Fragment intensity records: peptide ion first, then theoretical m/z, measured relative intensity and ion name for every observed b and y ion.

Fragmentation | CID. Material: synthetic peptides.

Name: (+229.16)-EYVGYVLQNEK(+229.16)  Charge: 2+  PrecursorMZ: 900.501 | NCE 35
359.213:36 "b1+"
376.276:28 "y1+"
505.318:14 "y2+"
522.276:65 "b2+"
619.361:35 "y3+"
621.345:58 "b3+"
678.366:34 "b4+"
747.420:35 "y4+"
841.429:61 "b5+"
860.504:71 "y5+"
940.498:60 "b6+"
959.572:45 "y6+"
1053.582:36 "b7+"
1122.636:22 "y7+"
1179.657:100 "y8+"
1181.640:25 "b8+"
1278.725:35 "y9+"
1295.683:11 "b9+"
1424.726:26 "b10+"
1441.789:33 "y10+"

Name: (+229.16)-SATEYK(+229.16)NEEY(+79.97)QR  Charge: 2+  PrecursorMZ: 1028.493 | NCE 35
303.178:3 "y2+"
317.202:8 "b1+"
388.239:26 "b2+"
459.671:1 "y6++"
489.287:28 "b3+"
546.207:70 "y3+"
569.829:5 "b6++"
618.330:97 "b4+"
626.851:6 "b7++"
638.300:3 "y7++"
675.250:54 "y4+"
691.372:17 "b8++"
719.832:12 "y8++"
755.893:21 "b9++"
781.393:42 "b5+"
784.353:5 "y9++"
804.292:11 "y5+"
834.877:27 "y10++"
870.396:53 "y11++"
877.408:10 "b10++"
918.335:82 "y6+"
941.437:88 "b11++"
1138.651:88 "b6+"
1252.694:53 "b7+"
1275.593:26 "y7+"
1381.736:97 "b8+"
1438.656:86 "y8+"
1510.779:100 "b9+"
1567.699:7 "y9+"
1668.747:20 "y10+"
1739.784:10 "y11+"
1753.809:6 "b10+"
1881.867:36 "b11+"

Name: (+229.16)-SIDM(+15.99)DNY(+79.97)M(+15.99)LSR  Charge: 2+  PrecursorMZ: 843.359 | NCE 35
262.151:2 "y2+"
317.202:7 "b1+"
375.235:2 "y3+"
430.286:11 "b2+"
522.270:2 "y4+"
545.313:100 "b3+"
628.720:3 "y9++"
685.262:1 "y10++"
692.349:5 "b4+"
765.300:7 "y5+"
807.376:48 "b5+"
879.343:44 "y6+"
921.419:3 "b6+"
994.370:6 "y7+"
1141.405:47 "y8+"
1164.448:4 "b7+"
1256.432:7 "y9+"
1311.484:3 "b8+"
1369.516:4 "y10+"
1424.568:3 "b9+"
1511.600:3 "b10+"

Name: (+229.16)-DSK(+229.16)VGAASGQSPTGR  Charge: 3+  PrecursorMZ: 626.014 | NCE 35
345.197:12 "b1+"
395.196:10 "y8++"
430.241:16 "y4+"
432.229:2 "b2+"
444.781:10 "b4++"
473.292:17 "b5++"
494.744:13 "y11++"
508.811:20 "b6++"
517.273:6 "y5+"
544.278:23 "y12++"
587.845:11 "b8++"
616.356:10 "b9++"
645.331:1 "y6+"
680.385:30 "b10++"
702.353:13 "y7+"
722.907:6 "y13++"
723.901:34 "b11++"
766.423:46 "y14++"
772.428:2 "b12++"
789.487:16 "b3+"
822.951:7 "b13++"
851.462:16 "b14++"
860.422:100 "y9+"
888.555:1 "b4+"
931.459:5 "y10+"
988.481:14 "y11+"
1016.614:1 "b6+"
1087.651:5 "b7+"

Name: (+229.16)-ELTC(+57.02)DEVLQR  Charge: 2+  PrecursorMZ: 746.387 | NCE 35
303.178:2 "y2+"
359.213:25 "b1+"
416.262:5 "y3+"
472.297:16 "b2+"
515.330:32 "y4+"
573.345:12 "b3+"
644.373:100 "y5+"
733.375:6 "b4+"
759.400:4 "y6+"
848.402:99 "b5+"
919.430:12 "y7+"
977.445:40 "b6+"
1020.478:22 "y8+"
1076.513:31 "b7+"
1133.562:27 "y9+"
1189.597:18 "b8+"
1317.656:15 "b9+"

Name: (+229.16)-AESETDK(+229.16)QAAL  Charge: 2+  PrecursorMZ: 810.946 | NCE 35
301.207:4 "b1+"
402.235:3 "y4+"
430.250:13 "b2+"
517.282:4 "b3+"
596.325:1 "y9++"
610.332:14 "b7++"
646.325:13 "b4+"
660.846:12 "y10++"
674.361:54 "b8++"
709.880:90 "b9++"
745.399:100 "b10++"
747.372:6 "b5+"
759.493:62 "y5+"
862.399:67 "b6+"
874.520:4 "y6+"
975.567:10 "y7+"
1104.610:3 "y8+"
1191.642:14 "y9+"
1219.657:2 "b7+"
1320.684:6 "y10+"

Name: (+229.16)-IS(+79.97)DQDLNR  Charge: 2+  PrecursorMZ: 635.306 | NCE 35
289.162:4 "y2+"
323.169:2 "y5++"
343.254:9 "b1+"
402.246:100 "y3+"
464.182:1 "y7++"
510.253:8 "b2+"
517.273:12 "y4+"
625.280:41 "b3+"
645.331:69 "y5+"
753.338:7 "b4+"
760.358:42 "y6+"
868.365:49 "b5+"
927.357:5 "y7+"
981.449:7 "b6+"
1095.492:9 "b7+"

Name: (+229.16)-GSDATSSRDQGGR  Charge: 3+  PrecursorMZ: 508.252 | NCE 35
175.119:4 "y1+"
287.192:1 "b1+"
289.162:3 "y3+"
344.678:1 "y6++"
374.224:3 "b2+"
388.194:3 "y7++"
417.220:48 "y4+"
431.710:2 "y8++"
482.234:5 "y9++"
489.251:72 "b3+"
496.254:35 "b8++"
517.752:64 "y10++"
532.247:9 "y5+"
553.767:100 "b9++"
560.288:11 "b4+"
575.266:2 "y11++"
617.797:6 "b10++"
618.782:13 "y12++"
646.307:5 "b11++"
661.335:8 "b5+"
674.818:50 "b12++"
748.367:2 "b6+"
835.399:1 "b7+"

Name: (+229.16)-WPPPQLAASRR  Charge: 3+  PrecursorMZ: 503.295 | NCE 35
175.119:21 "y1+"
245.148:2 "y4++"
280.667:9 "y5++"
337.209:7 "y6++"
401.238:7 "y7++"
416.250:74 "b1+"
418.252:28 "y3+"
449.764:16 "y8++"
489.289:70 "y4+"
498.291:16 "y9++"
513.302:16 "b2+"
546.817:100 "y10++"
560.326:26 "y5+"
610.355:5 "b3+"
667.383:56 "b10++"
673.410:14 "y6+"
801.469:5 "y7+"
835.466:19 "b5+"
898.522:2 "y8+"

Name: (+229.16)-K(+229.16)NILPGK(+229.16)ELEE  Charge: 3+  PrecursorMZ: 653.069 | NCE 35
294.218:5 "b1++"
351.239:40 "b2++"
407.781:78 "b3++"
464.323:97 "b4++"
512.850:4 "b5++"
515.785:34 "y7++"
541.360:2 "b6++"
572.327:2 "y8++"
587.428:3 "b1+"
628.869:1 "y9++"
701.471:5 "b2+"
719.989:2 "b7++"
784.511:3 "b8++"
814.555:11 "b3+"
841.053:2 "b9++"
876.488:3 "y5+"
905.574:3 "b10++"
927.639:23 "b4+"
933.509:9 "y6+"
1030.562:100 "y7+"
1143.646:11 "y8+"
1370.773:1 "y10+"

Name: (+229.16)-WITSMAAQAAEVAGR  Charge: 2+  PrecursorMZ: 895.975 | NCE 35
303.178:3 "y3+"
402.246:16 "y4+"
416.250:56 "b1+"
529.334:42 "b2+"
531.289:6 "y5+"
537.772:1 "y11++"
602.326:14 "y6+"
630.381:27 "b3+"
631.812:7 "y13++"
673.363:21 "y7+"
717.413:30 "b4+"
801.421:18 "y8+"
848.454:34 "b5+"
872.458:39 "y9+"
919.491:36 "b6+"
943.496:48 "y10+"
990.528:26 "b7+"
1074.536:32 "y11+"
1118.587:19 "b8+"
1161.568:50 "y12+"
1189.624:17 "b9+"
1260.661:11 "b10+"
1262.616:100 "y13+"
1375.700:68 "y14+"
1389.703:19 "b11+"
1488.772:6 "b12+"
1559.809:3 "b13+"
1616.830:6 "b14+"

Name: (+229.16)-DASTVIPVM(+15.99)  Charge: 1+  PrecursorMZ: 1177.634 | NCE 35
345.197:2 "b1+"
362.174:2 "y3+"
416.234:3 "b2+"
475.258:4 "y4+"
503.266:8 "b3+"
604.314:26 "b4+"
675.375:13 "y6+"
703.382:100 "b5+"
816.466:51 "b6+"
913.519:6 "b7+"
1012.588:46 "b8+"

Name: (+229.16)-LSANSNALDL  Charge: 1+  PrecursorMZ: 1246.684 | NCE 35
430.286:3 "b2+"
501.323:4 "b3+"
615.366:8 "b4+"
702.398:6 "b5+"
816.441:19 "b6+"
817.405:2 "y8+"
887.478:33 "b7+"
1000.562:37 "b8+"
1115.589:100 "b9+"

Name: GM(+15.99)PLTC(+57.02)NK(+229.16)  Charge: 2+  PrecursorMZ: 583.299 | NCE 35
376.276:3 "y1+"
415.201:3 "b4+"
481.271:100 "y6++"
490.319:4 "y2+"
516.249:4 "b5+"
650.349:7 "y3+"
676.279:1 "b6+"
751.397:9 "y4+"
961.534:7 "y6+"